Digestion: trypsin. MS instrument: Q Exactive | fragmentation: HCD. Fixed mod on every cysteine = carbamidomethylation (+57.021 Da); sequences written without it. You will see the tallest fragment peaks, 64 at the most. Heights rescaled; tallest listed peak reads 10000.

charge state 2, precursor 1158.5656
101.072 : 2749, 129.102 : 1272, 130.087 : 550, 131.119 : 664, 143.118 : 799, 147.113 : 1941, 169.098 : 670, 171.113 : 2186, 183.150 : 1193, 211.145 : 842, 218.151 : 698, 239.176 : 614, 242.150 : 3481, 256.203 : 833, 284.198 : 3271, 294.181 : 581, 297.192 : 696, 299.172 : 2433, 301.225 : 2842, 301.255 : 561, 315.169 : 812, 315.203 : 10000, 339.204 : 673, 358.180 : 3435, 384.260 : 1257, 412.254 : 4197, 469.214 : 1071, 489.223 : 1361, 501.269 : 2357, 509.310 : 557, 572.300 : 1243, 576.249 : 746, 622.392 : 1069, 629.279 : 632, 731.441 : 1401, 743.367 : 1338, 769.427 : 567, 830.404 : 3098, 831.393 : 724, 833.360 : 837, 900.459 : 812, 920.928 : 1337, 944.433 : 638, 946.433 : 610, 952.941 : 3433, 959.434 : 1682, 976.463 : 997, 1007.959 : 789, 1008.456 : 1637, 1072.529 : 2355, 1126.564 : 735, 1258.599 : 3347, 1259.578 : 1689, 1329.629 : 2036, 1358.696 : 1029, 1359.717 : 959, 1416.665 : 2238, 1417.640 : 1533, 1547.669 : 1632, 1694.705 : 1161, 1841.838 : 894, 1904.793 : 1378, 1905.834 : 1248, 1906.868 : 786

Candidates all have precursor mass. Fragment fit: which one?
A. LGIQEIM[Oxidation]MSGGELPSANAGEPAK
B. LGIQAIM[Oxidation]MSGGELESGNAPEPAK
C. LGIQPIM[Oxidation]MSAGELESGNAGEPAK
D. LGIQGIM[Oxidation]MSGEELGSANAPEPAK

Best fit: C
Count the b and y ions that match: 9 for A, 7 for B, 20 for C and 7 for D.

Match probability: 90%
Close rivals: LGIQPIMM[Oxidation]SAGELESGNAGEPAK (5%)
Ion assignments for the leading candidate:
ion	m/z
y3	315.203
b4	412.254
IQ internal	242.150
PIM[Oxidation] internal	358.180
y19++	952.941
y13	1258.599
b3	284.198
y9	830.404
imm. Q	101.072
GIQ internal	299.172
y5	501.269
y11	1072.529
y15	1416.665
b2	171.113
y14	1329.629
y1	147.113
y10	959.434
y20-NH3++	1008.456
PIM[Oxidation]M internal	489.223
y8	743.367
y1-H2O	129.102
a4	384.260
y6	572.300
PI-CO internal	183.150
b6	622.392
PI internal	211.145
a3	256.203
b8	900.459
a2	143.118
y20-H2O++	1007.959
PIM[Oxidation]MS internal	576.249
parent-CH4SO++	1126.564
y2	218.151
y3-H2O	297.192
IQP internal	339.204
PA internal	169.098
y19-NH3++	944.433
b7	769.427
b5	509.310
y1-NH3	130.087